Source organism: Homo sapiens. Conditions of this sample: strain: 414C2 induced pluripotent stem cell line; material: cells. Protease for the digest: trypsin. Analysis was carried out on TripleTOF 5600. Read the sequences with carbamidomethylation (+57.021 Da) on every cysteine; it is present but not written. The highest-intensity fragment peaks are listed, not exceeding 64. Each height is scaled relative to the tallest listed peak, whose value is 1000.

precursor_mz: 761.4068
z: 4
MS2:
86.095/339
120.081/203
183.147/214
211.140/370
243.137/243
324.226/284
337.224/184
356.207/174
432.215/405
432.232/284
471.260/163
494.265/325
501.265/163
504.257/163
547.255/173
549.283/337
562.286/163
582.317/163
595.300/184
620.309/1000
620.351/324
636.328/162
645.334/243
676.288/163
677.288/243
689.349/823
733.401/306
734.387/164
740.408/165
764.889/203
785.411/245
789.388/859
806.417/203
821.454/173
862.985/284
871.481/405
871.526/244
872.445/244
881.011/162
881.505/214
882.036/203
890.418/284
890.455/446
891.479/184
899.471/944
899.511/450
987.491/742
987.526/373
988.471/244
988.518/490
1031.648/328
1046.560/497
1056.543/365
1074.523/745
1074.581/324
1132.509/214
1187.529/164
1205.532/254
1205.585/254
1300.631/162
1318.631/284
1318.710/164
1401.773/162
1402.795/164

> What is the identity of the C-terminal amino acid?
R = arginine.

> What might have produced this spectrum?
AREFGAGPLFNQILPLLMSPTLEDQER (99%)

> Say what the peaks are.
86.095 = Imm-L/I, 120.081 = Imm-F, 324.226 = internal ILP, 432.215 = y3, 504.257 = b4, 547.255 = y4, 676.288 = y5, 689.349 = b7, 764.889 = y13(2+), 789.388 = y6, 862.985 = b16(2+), 871.481 = a9, 890.418 = y7, 899.471 = b9, 987.491 = y8, 1046.560 = b10, 1074.523 = y9, 1187.529 = y10-H2O, 1205.532 = y10, 1300.631 = y11-H2O, 1318.631 = y11

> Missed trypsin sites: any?
Missed sites: 1, after R2.